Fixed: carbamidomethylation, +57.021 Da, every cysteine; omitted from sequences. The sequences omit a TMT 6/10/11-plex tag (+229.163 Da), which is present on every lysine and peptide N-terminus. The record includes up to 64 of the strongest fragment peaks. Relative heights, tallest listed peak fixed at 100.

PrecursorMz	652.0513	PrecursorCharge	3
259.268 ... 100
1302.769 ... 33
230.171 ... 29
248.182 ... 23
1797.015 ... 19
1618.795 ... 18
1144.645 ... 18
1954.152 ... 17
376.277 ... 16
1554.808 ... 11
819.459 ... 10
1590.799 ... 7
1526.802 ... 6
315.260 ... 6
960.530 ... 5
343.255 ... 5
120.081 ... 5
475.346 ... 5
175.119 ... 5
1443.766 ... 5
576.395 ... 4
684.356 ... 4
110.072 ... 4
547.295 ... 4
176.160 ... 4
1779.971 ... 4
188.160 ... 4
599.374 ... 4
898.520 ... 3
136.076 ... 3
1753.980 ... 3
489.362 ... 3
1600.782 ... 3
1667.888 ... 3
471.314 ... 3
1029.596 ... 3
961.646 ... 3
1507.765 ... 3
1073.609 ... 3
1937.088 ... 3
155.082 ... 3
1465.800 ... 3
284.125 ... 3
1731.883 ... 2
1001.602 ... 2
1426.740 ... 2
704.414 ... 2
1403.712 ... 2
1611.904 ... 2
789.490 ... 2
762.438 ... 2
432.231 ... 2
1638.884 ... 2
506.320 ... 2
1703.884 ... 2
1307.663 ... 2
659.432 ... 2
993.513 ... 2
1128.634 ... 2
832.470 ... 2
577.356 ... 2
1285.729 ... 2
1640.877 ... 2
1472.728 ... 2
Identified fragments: 376.277 (y1 +K); 489.362 (y2 +I); 961.646 (y4 +KD); 1611.904 (y10); 343.255 (b1 +L); 506.320 (b2 +Y); 577.356 (b3 +A); 993.513 (b7); 1465.800 (b9 +KD); 315.260 (a1); 1954.152 (prec); 136.076 (imm. Y); 230.171 (intact tag)
Match: LYAATEDKDIK
Match confidence: probable, 90%
Modifications: only the fixed ones
Molecular formula: C80[13C]12H151N16[15N]3O26
Species: Bacillus subtilis
Observed mass: 1953.132 Da
Residues the ladder does not order: A4-D7, K8-D9

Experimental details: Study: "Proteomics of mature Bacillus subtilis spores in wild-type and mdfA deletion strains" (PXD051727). The sample was obtained from Bacillus subtilis PY79. Sample details: strain: PY79; material: mature spores; extract: high pH reversed-phase peptide fraction; fraction: 5. The peptides result from digestion with trypsin. Instrument used: Orbitrap Fusion.